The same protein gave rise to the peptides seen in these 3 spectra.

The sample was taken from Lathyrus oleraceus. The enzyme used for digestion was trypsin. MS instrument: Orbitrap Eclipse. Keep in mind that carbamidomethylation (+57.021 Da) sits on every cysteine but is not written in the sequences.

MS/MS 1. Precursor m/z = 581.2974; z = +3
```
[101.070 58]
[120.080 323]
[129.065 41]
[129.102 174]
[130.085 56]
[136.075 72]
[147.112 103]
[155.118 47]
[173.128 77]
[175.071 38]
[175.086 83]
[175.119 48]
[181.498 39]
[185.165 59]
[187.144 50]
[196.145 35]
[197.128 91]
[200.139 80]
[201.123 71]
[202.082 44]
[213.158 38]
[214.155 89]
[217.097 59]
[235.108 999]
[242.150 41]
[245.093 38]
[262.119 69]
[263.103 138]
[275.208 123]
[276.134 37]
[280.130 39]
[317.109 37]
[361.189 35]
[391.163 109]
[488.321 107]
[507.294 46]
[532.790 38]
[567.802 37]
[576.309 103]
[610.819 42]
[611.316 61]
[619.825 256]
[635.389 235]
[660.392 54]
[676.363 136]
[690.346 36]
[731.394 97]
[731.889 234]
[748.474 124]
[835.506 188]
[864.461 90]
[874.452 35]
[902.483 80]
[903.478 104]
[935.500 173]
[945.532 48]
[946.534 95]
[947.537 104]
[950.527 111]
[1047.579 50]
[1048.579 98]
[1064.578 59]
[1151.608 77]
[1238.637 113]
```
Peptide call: DFQLSSNDSLFNVKK, probability 0.99
Matched peaks: 101.070 imm(Q); 120.080 imm(F); 129.102 y(1)-H2O; 130.085 y(1)-NH3; 147.112 y(1); 173.128 int. LS-CO; 175.071 int. SS; 201.123 int. LS; 202.082 int. SN; 214.155 int. QL-CO; 235.108 a(2); 242.150 int. QL; 245.093 b(2)-H2O; 262.119 int. FN; 263.103 b(2); 275.208 y(2); 276.134 int. FQ; 317.109 int. SND; 361.189 int. FNV; 391.163 b(3); 488.321 y(4); 532.790 y(9)²⁺; 567.802 y(10)-NH3²⁺; 576.309 y(10)²⁺; 610.819 y(11)-H2O²⁺; 611.316 y(11)-NH3²⁺; 619.825 y(11)²⁺; 635.389 y(5); 676.363 y(12)²⁺; 731.394 y(13)-H2O²⁺; 731.889 y(13)-NH3²⁺; 748.474 y(6); 835.506 y(7); 950.527 y(8); 1064.578 y(9); 1151.608 y(10); 1238.637 y(11)

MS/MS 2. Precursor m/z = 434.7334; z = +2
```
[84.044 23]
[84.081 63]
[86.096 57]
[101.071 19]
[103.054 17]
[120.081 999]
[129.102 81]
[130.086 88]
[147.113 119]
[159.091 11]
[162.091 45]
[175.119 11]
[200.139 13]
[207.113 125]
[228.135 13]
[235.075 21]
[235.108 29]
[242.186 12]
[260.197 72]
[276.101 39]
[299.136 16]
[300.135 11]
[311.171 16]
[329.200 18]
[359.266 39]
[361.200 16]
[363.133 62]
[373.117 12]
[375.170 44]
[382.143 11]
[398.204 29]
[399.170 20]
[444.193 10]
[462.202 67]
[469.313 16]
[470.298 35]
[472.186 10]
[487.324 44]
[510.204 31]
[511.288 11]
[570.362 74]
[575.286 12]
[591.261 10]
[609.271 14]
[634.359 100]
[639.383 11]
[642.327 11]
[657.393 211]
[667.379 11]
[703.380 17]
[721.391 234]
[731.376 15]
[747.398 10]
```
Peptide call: FSM[Oxidation]QVLK, probability 0.99
Matched peaks: 84.044 imm(Q-NH3); 84.081 imm(K-NH3); 86.096 imm(L/I); 101.071 imm(Q); 120.081 imm(F); 129.102 y(1)-H2O; 130.086 y(1)-NH3; 147.113 y(1); 200.139 int. QV-CO; 207.113 a(2); 228.135 int. QV; 235.075 int. SM[Oxidation]; 235.108 b(2); 242.186 y(2)-H2O; 260.197 y(2); 276.101 int. M[Oxidation]Q; 329.200 y(6)-CH4SO²⁺; 359.266 y(3); 361.200 y(6)²⁺; 363.133 int. SM[Oxidation]Q; 375.170 int. M[Oxidation]QV; 382.143 b(3); 462.202 int. SM[Oxidation]QV; 469.313 y(4)-H2O; 470.298 y(4)-NH3; 487.324 y(4); 510.204 b(4); 570.362 y(5)-CH4SO; 591.261 b(5)-H2O; 609.271 b(5); 634.359 y(5); 657.393 y(6)-CH4SO; 703.380 y(6)-H2O; 721.391 y(6)

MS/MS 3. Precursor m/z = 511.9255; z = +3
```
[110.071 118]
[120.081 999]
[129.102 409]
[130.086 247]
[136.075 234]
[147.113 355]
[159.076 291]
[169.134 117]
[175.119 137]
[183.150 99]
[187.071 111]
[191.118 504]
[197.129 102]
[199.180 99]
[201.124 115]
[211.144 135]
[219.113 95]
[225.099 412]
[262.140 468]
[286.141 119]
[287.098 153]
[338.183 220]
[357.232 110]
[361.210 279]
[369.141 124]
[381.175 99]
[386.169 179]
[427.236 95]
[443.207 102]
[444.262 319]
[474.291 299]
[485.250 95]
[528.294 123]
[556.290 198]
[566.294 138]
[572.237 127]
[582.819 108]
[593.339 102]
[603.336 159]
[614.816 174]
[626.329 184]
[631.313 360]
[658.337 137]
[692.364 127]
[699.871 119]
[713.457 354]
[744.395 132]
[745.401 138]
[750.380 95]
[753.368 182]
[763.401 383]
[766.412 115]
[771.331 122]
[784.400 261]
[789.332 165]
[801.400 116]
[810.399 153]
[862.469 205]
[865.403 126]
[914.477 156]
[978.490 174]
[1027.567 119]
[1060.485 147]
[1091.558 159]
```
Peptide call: AFSHLLDM[Oxidation]ELVDK, probability 0.99
Matched peaks: 110.071 imm(H); 120.081 imm(F); 129.102 y(1)-H2O; 130.086 y(1)-NH3; 147.113 y(1); 191.118 a(2); 219.113 b(2); 225.099 int. SH; 262.140 y(2); 338.183 int. SHL; 361.210 y(3); 443.207 b(4); 474.291 y(4); 485.250 int. FSHL; 528.294 a(5); 556.290 b(5); 582.819 y(10)-CH4SO²⁺; 603.336 y(5); 614.816 y(10)²⁺; 658.337 y(11)²⁺; 750.380 y(6); 784.400 b(7); 801.400 y(7)-CH4SO; 865.403 y(7); 978.490 y(8); 1027.567 y(9)-CH4SO; 1060.485 b(9); 1091.558 y(9)

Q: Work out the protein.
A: Uncharacterized protein (KIW84_057316, A0A9D5ANP0, Pisum sativum).

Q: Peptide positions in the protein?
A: AFSHLLDMELVDK (107-119), FSMQVLK (156-162), DFQLSSNDSLFNVKK (382-396).

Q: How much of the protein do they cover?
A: 7% (35 of 493 residues).